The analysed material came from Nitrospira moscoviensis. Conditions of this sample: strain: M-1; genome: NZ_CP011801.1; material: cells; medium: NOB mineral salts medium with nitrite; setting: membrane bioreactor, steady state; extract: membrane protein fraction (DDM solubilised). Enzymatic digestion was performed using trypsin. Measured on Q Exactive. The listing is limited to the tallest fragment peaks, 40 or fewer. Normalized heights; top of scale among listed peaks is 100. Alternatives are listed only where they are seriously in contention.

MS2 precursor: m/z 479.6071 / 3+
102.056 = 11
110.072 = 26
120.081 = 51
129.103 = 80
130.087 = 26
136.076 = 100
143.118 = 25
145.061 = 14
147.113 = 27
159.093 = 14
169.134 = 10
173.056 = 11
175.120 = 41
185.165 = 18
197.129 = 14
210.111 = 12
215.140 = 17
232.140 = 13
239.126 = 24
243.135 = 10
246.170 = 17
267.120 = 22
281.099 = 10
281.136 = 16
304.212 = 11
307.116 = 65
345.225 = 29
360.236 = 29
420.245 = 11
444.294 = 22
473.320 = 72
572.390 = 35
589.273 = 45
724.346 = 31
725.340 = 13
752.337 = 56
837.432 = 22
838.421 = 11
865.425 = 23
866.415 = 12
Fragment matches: [(147.113, "y1 +K"), (360.236, "y3 +GR"), (473.320, "y4 +I"), (572.390, "y5 +V"), (589.273, "b5"), (752.337, "b6 +Y"), (865.425, "b7 +L"), (129.103, "y1-H2O"), (130.087, "y1-NH3"), (724.346, "a6"), (837.432, "a7"), (136.076, "Y immonium")]
ID: [-17.0265]-QRTYGYLVIGRK
Match confidence: high
Modified residues: cyclisation to pyroglutamate on the N-terminus
Formula: C66H105N19O17
Theoretical neutral mass: 1435.7936 Da
Mass error: +4.1 ppm
Matched intensity: 50%
Bond coverage: 6 of 11
Protein match: histidine kinase (NITMOv2_0569, A0A0K2G7U8)
Taxon: Nitrospira moscoviensis
Residues the ladder does not order: Q1-G5, G10-R11